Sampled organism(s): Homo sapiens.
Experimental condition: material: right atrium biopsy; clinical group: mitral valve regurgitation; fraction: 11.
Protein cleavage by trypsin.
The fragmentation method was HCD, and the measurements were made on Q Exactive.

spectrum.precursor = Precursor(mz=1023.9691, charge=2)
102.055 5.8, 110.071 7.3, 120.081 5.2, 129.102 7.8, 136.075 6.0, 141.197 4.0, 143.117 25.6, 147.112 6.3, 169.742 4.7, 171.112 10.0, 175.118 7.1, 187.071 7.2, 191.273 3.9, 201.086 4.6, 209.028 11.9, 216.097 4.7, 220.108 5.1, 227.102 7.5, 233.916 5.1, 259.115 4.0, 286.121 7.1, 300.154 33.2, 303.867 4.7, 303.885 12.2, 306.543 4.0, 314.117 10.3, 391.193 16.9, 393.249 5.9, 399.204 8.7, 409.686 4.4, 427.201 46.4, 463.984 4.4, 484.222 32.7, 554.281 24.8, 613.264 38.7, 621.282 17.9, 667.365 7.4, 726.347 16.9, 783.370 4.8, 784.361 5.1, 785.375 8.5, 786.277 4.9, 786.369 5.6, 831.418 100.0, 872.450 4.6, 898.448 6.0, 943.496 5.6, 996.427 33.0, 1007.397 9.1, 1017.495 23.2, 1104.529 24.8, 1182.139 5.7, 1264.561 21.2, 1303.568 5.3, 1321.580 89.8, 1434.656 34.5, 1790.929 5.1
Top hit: C[Pyro-carbamidomethyl]GIIGEIGC[Carbamidomethyl]SWPLTESER
Posterior probability: 70%
Lower-ranked matches: something unlisted (30%)
Precursor neutral mass: 2045.924 Da
Assigned peaks:
102.055,immonium E
143.117,internal GI-CO
171.112,internal GI
175.118,y1
187.071,internal GE
286.121,a3
300.154,internal IGE
314.117,b3
391.193,y3
399.204,a4
427.201,b4
484.222,b5
613.264,b6
621.282,y5
726.347,b7
783.370,b8
831.418,y7
1017.495,y8
1104.529,y9
1264.561,y10
1303.568,y11-H2O
1321.580,y11
1434.656,y12